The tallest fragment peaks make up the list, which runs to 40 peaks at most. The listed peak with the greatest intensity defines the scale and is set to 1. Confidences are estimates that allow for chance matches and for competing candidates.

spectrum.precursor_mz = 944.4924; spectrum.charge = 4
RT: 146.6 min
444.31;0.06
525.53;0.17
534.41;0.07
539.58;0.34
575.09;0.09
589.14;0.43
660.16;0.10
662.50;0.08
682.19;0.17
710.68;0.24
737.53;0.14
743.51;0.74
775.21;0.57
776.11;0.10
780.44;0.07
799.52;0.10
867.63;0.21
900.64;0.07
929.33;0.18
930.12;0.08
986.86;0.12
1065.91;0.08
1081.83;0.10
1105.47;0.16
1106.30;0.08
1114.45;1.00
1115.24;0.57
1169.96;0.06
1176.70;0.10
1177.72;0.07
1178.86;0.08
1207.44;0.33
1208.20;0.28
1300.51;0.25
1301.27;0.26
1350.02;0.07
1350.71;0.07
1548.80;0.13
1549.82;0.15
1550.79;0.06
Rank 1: [+229.1629]-VDHQTGPIVWGEPGTN[+0.9840]GQHAFYQLIHQGTK[+229.1629]
Confidence: 80%
Alternatives: [+229.1629]-VDHQTGPIVWGEPGTNGQ[+0.9840]HAFYQLIHQGTK[+229.1629] (5%)
Protein match: Glucose-6-phosphate isomerase (GPI, P06744)
Location: 371-400
Fragment matches (top candidate):
444.31;0.06 b2
525.53;0.17 unknown
534.41;0.07 y3
539.58;0.34 b8++
575.09;0.09 unknown
589.14;0.43 b9++
660.16;0.10 unknown
662.50;0.08 y4
682.19;0.17 b10++
710.68;0.24 b11++
737.53;0.14 unknown
743.51;0.74 y18+++
775.21;0.57 b12++
776.11;0.10 unknown
780.44;0.07 unknown
799.52;0.10 y5
867.63;0.21 b6
900.64;0.07 y13++
929.33;0.18 y14++
930.12;0.08 unknown
986.86;0.12 y15++
1065.91;0.08 unknown
1081.83;0.10 unknown
1105.47;0.16 unknown
1106.30;0.08 unknown
1114.45;1.00 y18++
1115.24;0.57 unknown
1169.96;0.06 unknown
1176.70;0.10 b9
1177.72;0.07 b9 isotope
1178.86;0.08 y19++
1207.44;0.33 y20++
1208.20;0.28 unknown
1300.51;0.25 y21++
1301.27;0.26 unknown
1350.02;0.07 y22++
1350.71;0.07 unknown
1548.80;0.13 b12
1549.82;0.15 b12 isotope
1550.79;0.06 unknown

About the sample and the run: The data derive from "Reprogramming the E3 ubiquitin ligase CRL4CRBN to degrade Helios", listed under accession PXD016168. The sample derives from Homo sapiens. Conditions of this sample: run type: fraction series; strain: Jurkat; material: cells; health: T-cell acute lymphoblastic leukemia cell line; time: 4 hours; tmt channels: vehicle (DMSO) x3, ALV1 1 µM, ALV2 1 µM; fraction: 9. Peptides were produced with trypsin as the protease. Precursors were fragmented using CID; instrument: Orbitrap Fusion Lumos. Low-resolution MS/MS; allow 0.5 m/z on fragment masses.